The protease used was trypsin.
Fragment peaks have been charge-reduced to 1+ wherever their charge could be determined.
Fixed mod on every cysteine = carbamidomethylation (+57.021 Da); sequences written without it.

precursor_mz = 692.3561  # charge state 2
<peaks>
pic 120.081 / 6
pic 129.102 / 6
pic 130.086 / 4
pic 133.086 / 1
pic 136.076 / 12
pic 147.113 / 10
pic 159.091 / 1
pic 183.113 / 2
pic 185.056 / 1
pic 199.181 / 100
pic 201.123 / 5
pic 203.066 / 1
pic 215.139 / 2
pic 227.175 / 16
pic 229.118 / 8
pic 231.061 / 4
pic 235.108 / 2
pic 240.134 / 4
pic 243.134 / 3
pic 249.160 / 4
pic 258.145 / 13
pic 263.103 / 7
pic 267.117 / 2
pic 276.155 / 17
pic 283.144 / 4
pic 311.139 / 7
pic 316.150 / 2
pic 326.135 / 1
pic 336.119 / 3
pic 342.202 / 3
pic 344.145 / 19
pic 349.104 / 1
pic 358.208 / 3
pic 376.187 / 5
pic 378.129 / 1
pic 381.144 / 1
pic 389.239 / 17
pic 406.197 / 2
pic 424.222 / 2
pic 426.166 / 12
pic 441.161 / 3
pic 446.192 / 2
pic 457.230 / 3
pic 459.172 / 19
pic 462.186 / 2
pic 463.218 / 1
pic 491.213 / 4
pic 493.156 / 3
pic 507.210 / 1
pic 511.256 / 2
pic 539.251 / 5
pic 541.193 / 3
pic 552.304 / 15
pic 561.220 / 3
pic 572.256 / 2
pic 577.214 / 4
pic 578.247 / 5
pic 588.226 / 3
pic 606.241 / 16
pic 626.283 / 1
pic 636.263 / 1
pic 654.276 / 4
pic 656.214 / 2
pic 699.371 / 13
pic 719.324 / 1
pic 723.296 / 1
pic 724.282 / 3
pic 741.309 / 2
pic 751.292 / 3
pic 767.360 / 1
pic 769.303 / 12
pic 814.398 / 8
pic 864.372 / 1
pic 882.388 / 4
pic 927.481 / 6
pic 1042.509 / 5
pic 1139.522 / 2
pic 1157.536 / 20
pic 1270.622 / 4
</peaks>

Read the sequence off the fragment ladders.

With a charge of 2+, the precursor at m/z 692.3561 amounts to 1382.698 Da as a neutral molecule.

Here is the y series, read from the C-terminus and starting from water plus a proton (19.018):
y1 147.113: +128.095 = K
y2 276.155: +129.042 = E
y3 389.239: +113.084 = L/I
y4 552.304: +163.065 = Y
y5 699.371: +147.067 = F
y6 814.398: +115.027 = D
y7 927.481: +113.083 = L/I
y8 1042.509: +115.028 = D
y9 1157.536: +115.027 = D
y10 1270.622: +113.086 = L/I
Gap from the last y ion to MH+: 113.08 = L/I

b ladder, starting at 1.007 for a proton, read from the N-terminus:
b2 227.175: +226.168 = possibly L/I + L/I
b3 342.202: +115.027 = D
b4 457.230: +115.028 = D

The peptide comes out as IIDDLDFYIEK, calculated mass 1382.697 Da. These steps cannot tell L from I.

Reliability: 99%
Explained peaks: 120.081 is imm. F; 129.102 is y1-H2O; 130.086 is y1-NH3; 136.076 is imm. Y; 147.113 is y1; 199.181 is a2; 201.123 is int. ID-CO; 203.066 is int. DD-CO; 215.139 is int. IE-CO; 227.175 is b2; 229.118 is int. ID; 231.061 is int. DD; 235.108 is int. DF-CO; 243.134 is int. IE; 258.145 is y2-H2O; 263.103 is int. DF; 276.155 is y2; 283.144 is int. FY-CO; 311.139 is int. FY; 342.202 is b3; 344.145 is int. IDD; 376.187 is int. LDF; 389.239 is y3; 406.197 is int. YIE; 424.222 is int. FYI; 426.166 is int. DFY; 457.230 is b4; 459.172 is int. DDLD; 491.213 is int. DLDF; 539.251 is int. LDFY; 552.304 is y4; 699.371 is y5; 814.398 is y6; 927.481 is y7; 1042.509 is y8; 1139.522 is y9-H2O; 1157.536 is y9; 1270.622 is y10